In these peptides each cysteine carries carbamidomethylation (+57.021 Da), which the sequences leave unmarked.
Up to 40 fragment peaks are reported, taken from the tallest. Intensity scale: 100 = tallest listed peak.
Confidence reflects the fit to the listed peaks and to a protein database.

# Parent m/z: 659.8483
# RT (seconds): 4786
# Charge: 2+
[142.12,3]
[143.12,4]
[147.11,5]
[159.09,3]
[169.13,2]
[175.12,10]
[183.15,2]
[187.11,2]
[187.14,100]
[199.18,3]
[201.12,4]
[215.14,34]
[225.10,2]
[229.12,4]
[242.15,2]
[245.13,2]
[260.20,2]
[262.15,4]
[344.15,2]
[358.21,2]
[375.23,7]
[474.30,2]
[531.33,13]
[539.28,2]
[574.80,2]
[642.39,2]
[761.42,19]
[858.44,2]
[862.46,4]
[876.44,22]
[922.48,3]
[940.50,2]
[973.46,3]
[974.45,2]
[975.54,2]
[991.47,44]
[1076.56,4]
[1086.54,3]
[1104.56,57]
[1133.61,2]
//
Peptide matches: {"TIIDDTEGVLSR": "99%"}
Molecular formula: C55H95N15O22
Calculated mass: 1317.6776 Da
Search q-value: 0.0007
Measured neutral mass: 1317.682 Da
Stretches of unproven order: T1-I2, T6-E7
Peak annotations:
mz,ion
175.12,y1
187.14,a2
201.12,internal-LS
215.14,b2
229.12,internal-ID
245.13,y2-NH3
262.15,y2
344.15,internal-IDD
358.21,y3-NH3
375.23,y3
474.30,y4
531.33,y5
761.42,y7
858.44,y8-H2O
876.44,y8
973.46,y9-H2O
974.45,y9-NH3
991.47,y9
1086.54,y10-H2O
1104.56,y10

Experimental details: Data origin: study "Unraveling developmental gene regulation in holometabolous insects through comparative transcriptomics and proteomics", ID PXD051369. The sample under study is from Bombyx mori. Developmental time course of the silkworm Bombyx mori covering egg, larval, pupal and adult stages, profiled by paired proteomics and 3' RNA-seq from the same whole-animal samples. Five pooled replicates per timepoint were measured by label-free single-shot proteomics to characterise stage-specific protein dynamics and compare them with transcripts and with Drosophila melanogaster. Sample conditions: material: whole animal; time: pupa, day 3 post-pupation; stage: pupa. Digestion was done with trypsin. For these measurements the instrument was Orbitrap Exploris 480 and fragmentation was done by HCD.